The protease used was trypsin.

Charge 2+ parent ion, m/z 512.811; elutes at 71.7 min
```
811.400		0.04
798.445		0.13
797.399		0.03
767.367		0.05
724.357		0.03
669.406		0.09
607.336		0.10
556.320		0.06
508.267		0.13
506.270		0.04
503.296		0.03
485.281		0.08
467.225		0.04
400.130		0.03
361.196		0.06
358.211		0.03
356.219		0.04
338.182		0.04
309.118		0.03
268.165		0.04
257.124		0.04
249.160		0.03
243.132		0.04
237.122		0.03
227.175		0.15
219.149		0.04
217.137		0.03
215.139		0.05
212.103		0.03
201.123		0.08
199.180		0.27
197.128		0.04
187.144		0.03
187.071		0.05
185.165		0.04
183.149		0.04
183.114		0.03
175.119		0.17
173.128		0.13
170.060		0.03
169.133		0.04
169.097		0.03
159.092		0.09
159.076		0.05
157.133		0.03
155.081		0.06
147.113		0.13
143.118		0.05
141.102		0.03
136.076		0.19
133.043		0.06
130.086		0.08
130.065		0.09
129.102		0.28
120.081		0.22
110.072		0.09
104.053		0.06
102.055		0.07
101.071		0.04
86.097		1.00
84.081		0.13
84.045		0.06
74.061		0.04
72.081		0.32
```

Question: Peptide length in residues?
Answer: The peptide has 9 residues.

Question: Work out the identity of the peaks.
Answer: immonium V at 72.081, immonium E-H2O at 84.045, immonium L/I at 86.097, immonium E at 102.055, internal-AP-CO at 141.102, internal-AP at 169.097, y1 at 175.119, a2 at 199.180, internal-PN at 212.103, internal-LE-CO at 215.139, b2 at 227.175, internal-LE at 243.132, b3 at 356.219, y4 at 485.281, y5 at 556.320, y6 at 669.406, y7 at 798.445

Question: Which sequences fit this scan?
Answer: LLELAPNVR [98%]